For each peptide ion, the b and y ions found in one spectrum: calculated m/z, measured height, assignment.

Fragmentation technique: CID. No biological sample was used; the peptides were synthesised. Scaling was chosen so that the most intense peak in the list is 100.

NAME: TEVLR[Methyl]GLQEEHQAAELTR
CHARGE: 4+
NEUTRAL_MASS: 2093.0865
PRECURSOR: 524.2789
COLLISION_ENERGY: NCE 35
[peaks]
231.098 : 7 = b2
389.251 : 1 = y3
392.240 : 1 = b7 2+
478.916 : 2 = b12 3+
502.595 : 2 = b13 3+
518.293 : 3 = y4
551.289 : 3 = y14 3+
569.288 : 1 = b15 3+
589.330 : 18 = y5
592.289 : 2 = y10 2+
622.006 : 100 = y16 3+
656.318 : 4 = y11 2+
660.367 : 2 = y6
665.020 : 11 = y17 3+
788.426 : 1 = y7
//

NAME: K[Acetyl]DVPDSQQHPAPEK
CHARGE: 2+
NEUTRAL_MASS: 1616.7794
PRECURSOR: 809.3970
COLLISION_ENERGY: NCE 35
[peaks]
286.140 : 12 = b2
373.208 : 26 = y3
385.208 : 46 = b3
444.245 : 4 = y4
511.257 : 1 = y9 2+
541.298 : 43 = y5
568.770 : 3 = y10 2+
597.288 : 5 = b5
617.297 : 24 = y11 2+
666.831 : 82 = y12 2+
671.823 : 1 = b12 2+
678.357 : 9 = y6
724.344 : 3 = y13 2+
736.344 : 5 = b13 2+
934.474 : 2 = y8
940.437 : 7 = b8
1021.506 : 24 = y9
1077.496 : 42 = b9
1136.533 : 5 = y10
1174.549 : 2 = b10
1233.586 : 100 = y11
1245.586 : 25 = b11
1332.654 : 5 = y12
1447.681 : 1 = y13
1471.681 : 3 = b13
//

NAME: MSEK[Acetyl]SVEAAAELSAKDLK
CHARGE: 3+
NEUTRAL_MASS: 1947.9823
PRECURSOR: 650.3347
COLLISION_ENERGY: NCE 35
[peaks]
219.080 : 3 = b2
260.197 : 28 = y2
348.122 : 3 = b3
352.668 : 1 = b6 2+
375.224 : 2 = y3
387.740 : 4 = y7 2+
452.708 : 5 = b8 2+
488.226 : 4 = b9 2+
503.319 : 2 = y4
518.228 : 8 = b4
523.298 : 3 = y10 2+
523.745 : 2 = b10 2+
558.817 : 5 = y11 2+
574.356 : 4 = y5
588.266 : 4 = b11 2+
605.260 : 3 = b5
623.338 : 7 = y12 2+
644.808 : 15 = b12 2+
661.388 : 5 = y6
672.872 : 7 = y13 2+
688.324 : 1 = b13 2+
704.328 : 2 = b6
716.388 : 67 = y14 2+
774.472 : 4 = y7
787.890 : 2 = b15 2+
801.441 : 42 = y15 2+
833.371 : 3 = b7
845.404 : 77 = b16 2+
865.962 : 65 = y16 2+
901.946 : 6 = b17 2+
903.515 : 3 = y8
904.408 : 4 = b8
909.478 : 100 = y17 2+
974.552 : 2 = y9
975.445 : 4 = b9
1045.589 : 1 = y10
1046.482 : 2 = b10
1175.525 : 1 = b11
1288.609 : 2 = b12
1344.737 : 1 = y13
//

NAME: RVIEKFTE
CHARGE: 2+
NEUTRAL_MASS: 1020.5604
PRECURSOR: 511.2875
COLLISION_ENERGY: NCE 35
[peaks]
148.060 : 4 = y1
249.108 : 89 = y2
249.655 : 10 = b4 2+
256.177 : 11 = b2
313.703 : 3 = b5 2+
369.261 : 37 = b3
383.703 : 1 = y6 2+
387.237 : 38 = b6 2+
396.177 : 18 = y3
433.237 : 2 = y7 2+
437.761 : 96 = b7 2+
498.303 : 58 = b4
524.271 : 10 = y4
626.398 : 100 = b5
653.314 : 8 = y5
766.398 : 4 = y6
773.467 : 90 = b6
865.467 : 5 = y7
874.515 : 4 = b7
//

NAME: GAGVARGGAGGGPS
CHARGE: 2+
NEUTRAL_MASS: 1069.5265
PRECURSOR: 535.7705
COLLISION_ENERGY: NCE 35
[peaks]
186.087 : 5 = b3
203.103 : 44 = y2
260.124 : 15 = y3
285.156 : 13 = b4
317.146 : 8 = y4
356.193 : 18 = b5
374.167 : 26 = y5
393.696 : 2 = y10 2+
434.723 : 8 = b12 2+
443.230 : 8 = y11 2+
445.204 : 13 = y6
471.741 : 51 = y12 2+
483.249 : 22 = b13 2+
502.226 : 11 = y7
507.260 : 3 = y13 2+
512.294 : 39 = b6
559.247 : 31 = y8
569.315 : 8 = b7
626.337 : 21 = b8
697.374 : 66 = b9
715.348 : 36 = y9
754.395 : 30 = b10
786.385 : 99 = y10
811.417 : 42 = b11
868.438 : 100 = b12
885.454 : 2 = y11
942.475 : 6 = y12
//

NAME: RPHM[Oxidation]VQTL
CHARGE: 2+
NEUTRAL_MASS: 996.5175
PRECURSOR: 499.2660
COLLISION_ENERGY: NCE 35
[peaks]
233.150 : 15 = y2
254.161 : 100 = b2
319.166 : 2 = b5 2+
361.208 : 3 = y3
383.195 : 37 = b6 2+
391.220 : 5 = b3
421.215 : 2 = y7 2+
433.719 : 80 = b7 2+
460.277 : 3 = y4
538.255 : 7 = b4
607.312 : 3 = y5
637.324 : 14 = b5
744.371 : 81 = y6
765.382 : 30 = b6
866.430 : 2 = b7
//

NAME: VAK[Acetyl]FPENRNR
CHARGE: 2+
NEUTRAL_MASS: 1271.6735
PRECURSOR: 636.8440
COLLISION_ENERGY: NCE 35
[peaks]
289.162 : 10 = y2
341.218 : 100 = b3
357.695 : 3 = b6 2+
393.204 : 18 = y6 2+
414.716 : 2 = b7 2+
445.263 : 4 = y3
466.738 : 22 = y7 2+
488.287 : 19 = b4
492.767 : 2 = b8 2+
549.788 : 2 = b9 2+
551.791 : 32 = y8 2+
559.306 : 43 = y4
585.340 : 7 = b5
587.310 : 19 = y9 2+
688.349 : 3 = y5
714.382 : 11 = b6
785.401 : 30 = y6
828.425 : 4 = b7
932.470 : 9 = y7
984.526 : 12 = b8
1098.569 : 24 = b9
1102.575 : 1 = y8
1173.612 : 1 = y9
//

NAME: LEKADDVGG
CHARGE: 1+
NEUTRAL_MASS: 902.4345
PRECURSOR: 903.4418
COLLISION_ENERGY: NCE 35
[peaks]
371.229 : 2 = b3
442.266 : 6 = b4
557.293 : 14 = b5
661.315 : 23 = y7
672.320 : 31 = b6
771.388 : 100 = b7
790.358 : 2 = y8
828.410 : 25 = b8
//

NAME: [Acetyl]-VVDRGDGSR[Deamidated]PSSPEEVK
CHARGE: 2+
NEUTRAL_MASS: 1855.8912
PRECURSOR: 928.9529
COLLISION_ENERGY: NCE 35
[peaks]
356.182 : 7 = b3
375.224 : 3 = y3
436.722 : 1 = y8 2+
512.283 : 6 = b4
515.264 : 1 = y9 2+
541.765 : 2 = b10 2+
585.281 : 1 = b11 2+
587.291 : 2 = y11 2+
601.319 : 25 = y5
673.315 : 4 = y13 2+
684.331 : 100 = b6
688.351 : 12 = y6
741.353 : 6 = b7
751.366 : 26 = y14 2+
775.383 : 4 = y7
806.366 : 4 = b15 2+
808.879 : 4 = y15 2+
828.385 : 10 = b8
855.900 : 3 = b16 2+
858.413 : 9 = y16 2+
872.436 : 90 = y8
985.470 : 42 = b9
1029.521 : 1 = y9
1116.553 : 2 = y10
1169.555 : 8 = b11
1173.575 : 41 = y11
1256.587 : 14 = b12
1345.623 : 1 = y13
1482.682 : 6 = b14
1611.724 : 16 = b15
1710.793 : 6 = b16
//

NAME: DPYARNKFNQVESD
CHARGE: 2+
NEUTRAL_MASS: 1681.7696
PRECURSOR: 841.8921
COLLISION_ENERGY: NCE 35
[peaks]
617.802 : 2 = b10 2+
654.321 : 1 = y11 2+
667.336 : 3 = b11 2+
717.331 : 3 = b6
731.857 : 4 = b12 2+
735.852 : 2 = y12 2+
775.373 : 9 = b13 2+
784.379 : 100 = y13 2+
992.495 : 2 = b8
//

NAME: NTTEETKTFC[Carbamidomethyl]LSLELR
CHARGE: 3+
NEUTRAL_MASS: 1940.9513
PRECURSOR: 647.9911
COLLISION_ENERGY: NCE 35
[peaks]
216.098 : 6 = b2
288.203 : 6 = y2
365.727 : 2 = y6 2+
417.246 : 10 = y3
446.188 : 7 = b4
519.276 : 4 = y8 2+
526.748 : 3 = b9 2+
530.330 : 13 = y4
569.800 : 4 = y9 2+
575.231 : 4 = b5
606.764 : 5 = b10 2+
617.362 : 27 = y5
633.847 : 10 = y10 2+
663.306 : 5 = b11 2+
676.278 : 3 = b6
684.371 : 16 = y11 2+
706.822 : 9 = b12 2+
730.446 : 14 = y6
748.893 : 29 = y12 2+
763.364 : 4 = b13 2+
804.373 : 4 = b7
813.414 : 41 = y13 2+
827.885 : 4 = b14 2+
863.938 : 100 = y14 2+
884.427 : 3 = b15 2+
890.476 : 10 = y7
905.421 : 5 = b8
914.461 : 4 = y15 2+
1037.545 : 2 = y8
1052.490 : 3 = b9
//

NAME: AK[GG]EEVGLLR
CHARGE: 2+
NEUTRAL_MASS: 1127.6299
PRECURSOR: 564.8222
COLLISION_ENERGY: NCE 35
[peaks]
175.119 : 4 = y1
288.203 : 14 = y2
314.182 : 20 = b2
401.287 : 5 = y3
408.235 : 1 = y7 2+
443.225 : 17 = b3
458.309 : 45 = y4
529.304 : 23 = y8 2+
557.377 : 19 = y5
572.267 : 1 = b4
671.336 : 17 = b5
686.420 : 33 = y6
728.357 : 3 = b6
815.462 : 100 = y7
841.441 : 8 = b7
954.525 : 9 = b8
//